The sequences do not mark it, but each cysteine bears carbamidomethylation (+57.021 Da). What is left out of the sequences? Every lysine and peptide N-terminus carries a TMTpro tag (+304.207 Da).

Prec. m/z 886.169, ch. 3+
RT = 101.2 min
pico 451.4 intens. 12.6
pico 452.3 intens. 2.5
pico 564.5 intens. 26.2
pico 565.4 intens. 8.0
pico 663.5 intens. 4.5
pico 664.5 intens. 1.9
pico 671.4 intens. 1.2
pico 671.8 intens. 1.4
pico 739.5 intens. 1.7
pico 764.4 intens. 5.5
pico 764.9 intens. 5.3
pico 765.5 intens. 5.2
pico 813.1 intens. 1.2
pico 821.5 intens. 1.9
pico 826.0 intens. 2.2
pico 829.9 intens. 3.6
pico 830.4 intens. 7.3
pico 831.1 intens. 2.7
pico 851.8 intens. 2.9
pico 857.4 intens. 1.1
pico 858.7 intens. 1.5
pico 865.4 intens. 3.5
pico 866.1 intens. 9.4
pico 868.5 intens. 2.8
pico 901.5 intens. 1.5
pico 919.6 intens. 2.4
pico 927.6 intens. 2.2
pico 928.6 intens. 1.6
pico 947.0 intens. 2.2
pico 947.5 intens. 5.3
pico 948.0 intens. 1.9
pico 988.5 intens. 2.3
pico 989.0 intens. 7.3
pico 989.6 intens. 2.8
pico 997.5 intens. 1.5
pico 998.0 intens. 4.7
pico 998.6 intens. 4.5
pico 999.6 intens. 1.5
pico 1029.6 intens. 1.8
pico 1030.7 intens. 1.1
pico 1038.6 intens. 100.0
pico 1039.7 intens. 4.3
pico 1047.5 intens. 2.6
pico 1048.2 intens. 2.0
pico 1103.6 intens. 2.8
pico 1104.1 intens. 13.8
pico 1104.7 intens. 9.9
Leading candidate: VDPADAGVQTTWIAYTVLK (fairly confident, 90%)
Matched intensity: 27%
Backbone bonds with an ion: 5 of 18
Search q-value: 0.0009
Source protein: Putative lipoprotein (KY5_3557, A0A291QAS8)
Taxon: Streptomyces formicae
Residues the ladder does not order: V1-I13, Y15-T16
Peak annotations:
pico 451.4 intens. 12.6 <y1+>
pico 452.3 intens. 2.5 <y1+ M+1>
pico 564.5 intens. 26.2 <y2+>
pico 565.4 intens. 8.0 <y2+ M+1>
pico 663.5 intens. 4.5 <y3+>
pico 664.5 intens. 1.9 <y3+ M+1>
pico 671.4 intens. 1.2 <unassigned>
pico 671.8 intens. 1.4 <unassigned>
pico 739.5 intens. 1.7 <unassigned>
pico 764.4 intens. 5.5 <unassigned>
pico 764.9 intens. 5.3 <unassigned>
pico 765.5 intens. 5.2 <unassigned>
pico 813.1 intens. 1.2 <unassigned>
pico 821.5 intens. 1.9 <unassigned>
pico 826.0 intens. 2.2 <unassigned>
pico 829.9 intens. 3.6 <unassigned>
pico 830.4 intens. 7.3 <unassigned>
pico 831.1 intens. 2.7 <unassigned>
pico 851.8 intens. 2.9 <unassigned>
pico 857.4 intens. 1.1 <unassigned>
pico 858.7 intens. 1.5 <unassigned>
pico 865.4 intens. 3.5 <unassigned>
pico 866.1 intens. 9.4 <unassigned>
pico 868.5 intens. 2.8 <unassigned>
pico 901.5 intens. 1.5 <unassigned>
pico 919.6 intens. 2.4 <unassigned>
pico 927.6 intens. 2.2 <y5+>
pico 928.6 intens. 1.6 <y5+ M+1>
pico 947.0 intens. 2.2 <unassigned>
pico 947.5 intens. 5.3 <unassigned>
pico 948.0 intens. 1.9 <unassigned>
pico 988.5 intens. 2.3 <unassigned>
pico 989.0 intens. 7.3 <unassigned>
pico 989.6 intens. 2.8 <unassigned>
pico 997.5 intens. 1.5 <unassigned>
pico 998.0 intens. 4.7 <unassigned>
pico 998.6 intens. 4.5 <y6+>
pico 999.6 intens. 1.5 <y6+ M+1>
pico 1029.6 intens. 1.8 <unassigned>
pico 1030.7 intens. 1.1 <unassigned>
pico 1038.6 intens. 100.0 <unassigned>
pico 1039.7 intens. 4.3 <unassigned>
pico 1047.5 intens. 2.6 <unassigned>
pico 1048.2 intens. 2.0 <unassigned>
pico 1103.6 intens. 2.8 <unassigned>
pico 1104.1 intens. 13.8 <b18++>
pico 1104.7 intens. 9.9 <unassigned>

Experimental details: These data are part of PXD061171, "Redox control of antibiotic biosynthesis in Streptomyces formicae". organism=Streptomyces formicae. Sample conditions: material: whole-cell biomass; medium: SFM agar; time: 5 days growth. Peptides were generated by digestion with trypsin. These are CID spectra acquired on Orbitrap Eclipse. MS2 resolution: low (0.5 m/z tolerance).